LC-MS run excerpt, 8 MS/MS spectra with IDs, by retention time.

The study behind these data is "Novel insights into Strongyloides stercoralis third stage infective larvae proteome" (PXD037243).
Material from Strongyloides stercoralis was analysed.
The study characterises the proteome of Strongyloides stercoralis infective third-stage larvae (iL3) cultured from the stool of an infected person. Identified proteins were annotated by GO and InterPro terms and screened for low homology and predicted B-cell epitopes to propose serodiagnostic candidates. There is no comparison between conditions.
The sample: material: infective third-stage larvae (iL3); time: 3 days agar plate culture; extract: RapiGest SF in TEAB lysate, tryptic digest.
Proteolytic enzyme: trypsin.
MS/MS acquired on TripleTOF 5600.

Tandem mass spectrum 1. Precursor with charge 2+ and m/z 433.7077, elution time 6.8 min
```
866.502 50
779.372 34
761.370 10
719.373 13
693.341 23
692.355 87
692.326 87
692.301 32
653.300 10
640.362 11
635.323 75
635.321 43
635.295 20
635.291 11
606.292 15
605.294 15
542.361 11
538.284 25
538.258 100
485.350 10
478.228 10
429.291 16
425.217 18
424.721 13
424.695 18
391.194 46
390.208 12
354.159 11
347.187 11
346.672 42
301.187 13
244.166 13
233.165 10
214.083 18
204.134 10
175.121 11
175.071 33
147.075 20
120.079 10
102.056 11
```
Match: SSGPFSER
Probability: 0.99
Theoretical neutral mass: 865.3930 Da | Explained intensity: 50% | Cleavages seen: 6 of 7
Peaks accounted for: 538.258: y4; 692.326: y6; 391.194: y3; 635.321: y5; 346.672: y6^2; 779.372: y7; 175.071: b2; 692.301: b7; 147.075: a2; 214.083: b3-H2O; 424.695: parent-H2O^2; 102.056: immonium E; 175.121: y1; 120.079: immonium F; 761.370: y7-H2O

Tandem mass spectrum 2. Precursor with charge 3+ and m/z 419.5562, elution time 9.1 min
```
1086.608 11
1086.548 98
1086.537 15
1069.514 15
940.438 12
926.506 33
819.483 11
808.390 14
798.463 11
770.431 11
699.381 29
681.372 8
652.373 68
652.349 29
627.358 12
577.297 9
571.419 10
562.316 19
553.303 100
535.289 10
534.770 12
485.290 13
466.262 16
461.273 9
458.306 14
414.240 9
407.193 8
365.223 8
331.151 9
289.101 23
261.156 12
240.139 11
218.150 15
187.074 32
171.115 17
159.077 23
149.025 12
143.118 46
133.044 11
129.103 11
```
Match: GLC[Carbamidomethyl]GAVHTSINK
Probability: 0.99
Theoretical neutral mass: 1255.6343 Da | Explained intensity: 28% | Cleavages seen: 6 of 11
Peaks accounted for: 143.118: a2; 926.506: y9; 699.381: y6; 562.316: y5; 171.115: b2; 1069.514: y10-NH3; 1086.537: y10; 534.770: y10-H2O^2; 261.156: y2; 133.044: immonium C(cam); 129.103: y1-H2O; 461.273: y4; 681.372: y6-H2O

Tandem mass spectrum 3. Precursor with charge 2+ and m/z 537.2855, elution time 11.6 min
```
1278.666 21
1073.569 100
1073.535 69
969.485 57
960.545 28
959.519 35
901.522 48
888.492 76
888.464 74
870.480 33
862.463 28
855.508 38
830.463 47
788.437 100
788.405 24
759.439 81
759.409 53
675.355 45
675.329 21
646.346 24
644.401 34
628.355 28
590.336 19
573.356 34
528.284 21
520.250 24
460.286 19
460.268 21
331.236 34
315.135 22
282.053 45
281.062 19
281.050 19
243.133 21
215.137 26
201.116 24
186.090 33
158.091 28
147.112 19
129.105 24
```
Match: NAEDAIEALK
Probability: 0.99
Theoretical neutral mass: 1072.5401 Da | Explained intensity: 29% | Cleavages seen: 8 of 9
Peaks accounted for: 759.439: y7; 888.464: y8; 959.519: y9; 573.356: y5; 644.401: y6; 331.236: y3; 186.090: b2; 158.091: a2; 315.135: b3; 528.284: parent-H2O^2; 460.268: y4; 147.112: y1

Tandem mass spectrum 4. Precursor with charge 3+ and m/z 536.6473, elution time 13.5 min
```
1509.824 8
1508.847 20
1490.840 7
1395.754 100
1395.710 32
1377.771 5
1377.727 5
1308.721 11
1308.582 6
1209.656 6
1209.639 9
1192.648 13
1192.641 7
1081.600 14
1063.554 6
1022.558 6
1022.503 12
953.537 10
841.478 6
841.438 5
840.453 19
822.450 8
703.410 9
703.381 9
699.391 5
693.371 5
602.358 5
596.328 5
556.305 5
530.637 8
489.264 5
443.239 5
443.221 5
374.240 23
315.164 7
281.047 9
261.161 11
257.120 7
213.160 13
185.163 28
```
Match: VLSVQQIHTLDIGGK
Probability: 0.99
Theoretical neutral mass: 1606.9043 Da | Explained intensity: 67% | Cleavages seen: 12 of 14
Peaks accounted for: 1395.754: y13; 185.163: a2; 374.240: y4; 1508.847: y14; 840.453: y8; 1081.600: y10; 213.160: b2; 1308.721: y12; 261.161: y3; 953.537: y9; 703.410: y7; 530.637: parent-H2O^3; 822.450: y8-H2O; 315.164: int(SVQ); 1490.840: y14-H2O; 1192.641: y11-NH3; 1209.656: y11; 489.264: y5; 602.358: y6; 1377.727: y13-H2O; 596.328: y11-H2O^2

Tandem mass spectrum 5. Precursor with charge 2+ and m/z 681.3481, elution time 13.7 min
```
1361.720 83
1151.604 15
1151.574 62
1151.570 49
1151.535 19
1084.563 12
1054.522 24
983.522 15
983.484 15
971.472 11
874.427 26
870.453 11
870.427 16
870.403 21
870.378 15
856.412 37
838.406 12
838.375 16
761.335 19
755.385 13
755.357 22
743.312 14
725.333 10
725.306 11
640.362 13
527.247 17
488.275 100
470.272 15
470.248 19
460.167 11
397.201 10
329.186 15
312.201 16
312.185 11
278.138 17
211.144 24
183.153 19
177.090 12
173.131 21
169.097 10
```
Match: SIQSEDTLPLTSA
Probability: 0.99
Theoretical neutral mass: 1360.6722 Da | Explained intensity: 36% | Cleavages seen: 6 of 12
Peaks accounted for: 488.275: y5; 856.412: b8-H2O; 874.427: b8; 173.131: a2; 761.335: b7; 278.138: y3; 527.247: b5-H2O; 470.272: y5-H2O; 329.186: b3; 743.312: b7-H2O; 177.090: y2; 1084.563: b10; 971.472: b9

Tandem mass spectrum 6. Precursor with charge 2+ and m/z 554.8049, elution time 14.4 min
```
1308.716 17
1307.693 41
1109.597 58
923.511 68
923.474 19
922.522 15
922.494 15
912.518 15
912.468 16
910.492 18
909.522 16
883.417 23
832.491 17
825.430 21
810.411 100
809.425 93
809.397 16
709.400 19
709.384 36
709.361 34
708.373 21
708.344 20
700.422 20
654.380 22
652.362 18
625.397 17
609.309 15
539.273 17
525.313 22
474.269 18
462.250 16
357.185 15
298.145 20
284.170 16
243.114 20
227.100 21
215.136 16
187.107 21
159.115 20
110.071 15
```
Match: SVITGLESFR
Probability: 0.90
Theoretical neutral mass: 1107.5924 Da | Explained intensity: 17% | Cleavages seen: 3 of 9
Peaks accounted for: 809.425: y7; 708.373: y6; 187.107: b2; 159.115: a2; 922.494: y8

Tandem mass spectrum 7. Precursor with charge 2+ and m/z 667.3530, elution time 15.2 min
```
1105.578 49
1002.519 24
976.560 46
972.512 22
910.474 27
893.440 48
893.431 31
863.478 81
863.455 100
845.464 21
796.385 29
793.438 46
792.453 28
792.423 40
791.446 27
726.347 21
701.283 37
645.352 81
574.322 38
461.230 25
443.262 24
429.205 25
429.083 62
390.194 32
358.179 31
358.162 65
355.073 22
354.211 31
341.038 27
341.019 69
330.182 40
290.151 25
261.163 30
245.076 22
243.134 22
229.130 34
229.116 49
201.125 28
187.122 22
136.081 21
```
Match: LDEIAFALADQK
Probability: 0.99
Theoretical neutral mass: 1332.6925 Da | Explained intensity: 38% | Cleavages seen: 8 of 11
Peaks accounted for: 863.455: y8; 645.352: y6; 358.162: b3; 229.116: b2; 1105.578: y10; 976.560: y9; 792.423: y7; 574.322: y5; 390.194: y3; 201.125: a2; 461.230: y4; 845.464: y8-H2O

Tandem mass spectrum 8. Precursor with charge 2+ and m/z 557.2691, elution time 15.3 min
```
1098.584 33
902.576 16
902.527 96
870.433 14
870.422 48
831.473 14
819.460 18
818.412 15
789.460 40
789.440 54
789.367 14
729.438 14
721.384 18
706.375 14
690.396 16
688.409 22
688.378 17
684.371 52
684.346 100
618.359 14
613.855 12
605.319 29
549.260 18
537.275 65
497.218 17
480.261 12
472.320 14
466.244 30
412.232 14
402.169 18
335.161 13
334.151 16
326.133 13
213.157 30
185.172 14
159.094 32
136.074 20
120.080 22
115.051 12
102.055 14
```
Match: GGEWFASFGR
Probability: 0.90
Theoretical neutral mass: 1112.5039 Da | Explained intensity: 31% | Cleavages seen: 5 of 9
Peaks accounted for: 684.346: y6; 537.275: y5; 870.422: y7; 159.094: immonium W; 466.244: y4; 120.080: immonium F; 102.055: immonium E; 115.051: b2